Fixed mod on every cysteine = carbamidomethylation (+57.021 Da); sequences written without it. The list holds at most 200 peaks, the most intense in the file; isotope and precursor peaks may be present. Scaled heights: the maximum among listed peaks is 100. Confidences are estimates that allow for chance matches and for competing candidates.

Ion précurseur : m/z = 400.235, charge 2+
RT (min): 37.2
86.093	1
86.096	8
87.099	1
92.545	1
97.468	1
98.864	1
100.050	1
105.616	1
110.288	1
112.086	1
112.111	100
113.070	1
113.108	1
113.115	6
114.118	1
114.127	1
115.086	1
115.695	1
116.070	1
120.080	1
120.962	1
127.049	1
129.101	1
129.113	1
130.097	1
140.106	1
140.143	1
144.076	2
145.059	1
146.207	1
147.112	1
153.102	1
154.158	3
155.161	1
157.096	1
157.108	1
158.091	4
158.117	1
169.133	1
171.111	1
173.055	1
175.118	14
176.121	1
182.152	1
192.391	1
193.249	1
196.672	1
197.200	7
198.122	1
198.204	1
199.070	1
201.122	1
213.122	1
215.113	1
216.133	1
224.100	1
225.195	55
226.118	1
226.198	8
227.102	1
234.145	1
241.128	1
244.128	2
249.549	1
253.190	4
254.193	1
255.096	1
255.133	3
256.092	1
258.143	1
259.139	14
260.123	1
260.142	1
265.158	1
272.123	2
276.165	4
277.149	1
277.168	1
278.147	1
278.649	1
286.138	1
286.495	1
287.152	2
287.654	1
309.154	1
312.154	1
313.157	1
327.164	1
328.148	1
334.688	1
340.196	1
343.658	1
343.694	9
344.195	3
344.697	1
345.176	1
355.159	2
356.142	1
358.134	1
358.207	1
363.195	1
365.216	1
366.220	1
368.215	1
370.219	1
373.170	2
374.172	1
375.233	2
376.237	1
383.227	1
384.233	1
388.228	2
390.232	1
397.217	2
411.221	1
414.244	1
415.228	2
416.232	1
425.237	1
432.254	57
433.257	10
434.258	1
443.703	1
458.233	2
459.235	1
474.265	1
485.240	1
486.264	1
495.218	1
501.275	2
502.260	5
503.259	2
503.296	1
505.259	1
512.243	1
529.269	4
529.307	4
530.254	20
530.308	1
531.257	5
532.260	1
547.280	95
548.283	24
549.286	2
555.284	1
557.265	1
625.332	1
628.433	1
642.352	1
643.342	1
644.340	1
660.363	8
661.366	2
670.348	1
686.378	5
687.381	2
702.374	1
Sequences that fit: {"[Delta:H(2)C(2)]-ILDGVTR": "85%"}
PTMs: an acetaldehyde adduct on the N-terminus
Calculated monoisotopic mass: 798.4600 Da
Matched intensity: 83%
Bonds covered: 6 of 6
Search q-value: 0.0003
Protein match: Branched-chain-amino-acid aminotransferase (Fjoh_4770, A5FAK5)
Location: 256-262
Neutral mass: 798.455 Da
Interpreted peaks:
175.118  y1
276.165  y2
375.233  y3
432.254  y4
547.280  y5
660.363  y6
140.106  b1
253.190  b2
368.215  b3
425.237  b4
157.108  y1-H2O
158.091  y1-NH3
259.139  y2-NH3
358.207  y3-NH3
414.244  y4-H2O
415.228  y4-NH3
529.269  y5-H2O
530.254  y5-NH3
642.352  y6-H2O
643.342  y6-NH3
112.111  a1
225.195  a2
129.101  GV-CO internal
145.059  DG-CO internal
157.096  GV internal
173.055  DG internal
201.122  VT internal
258.143  GVT internal
272.123  DGV internal
286.138  LDG internal
373.170  DGVT internal
86.096  immonium L/I
112.086  immonium R-NH3
129.113  immonium R
87.099  immonium L/I isotope
113.115  a1 isotope
114.118  a1 2nd isotope
176.121  y1 isotope
226.198  a2 isotope
254.193  b2 isotope
260.142  y2-NH3 isotope
277.168  y2 isotope
374.172  DGVT internal isotope
376.237  y3 isotope
416.232  y4-NH3 isotope
433.257  y4 isotope
434.258  y4 2nd isotope
531.257  y5-NH3 isotope
532.260  y5-NH3 2nd isotope
548.283  y5 isotope
549.286  y5 2nd isotope
644.340  y6-NH3 isotope
661.366  y6 isotope

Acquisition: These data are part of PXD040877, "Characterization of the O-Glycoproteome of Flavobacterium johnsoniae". The material is from Flavobacterium johnsoniae UW101. The sample: strain: UW101; material: soluble fraction; extract: SDS-PAGE gel bands, trypsin digest. Proteins were subjected to digestion with trypsin. The measurements were made on Orbitrap Fusion Lumos.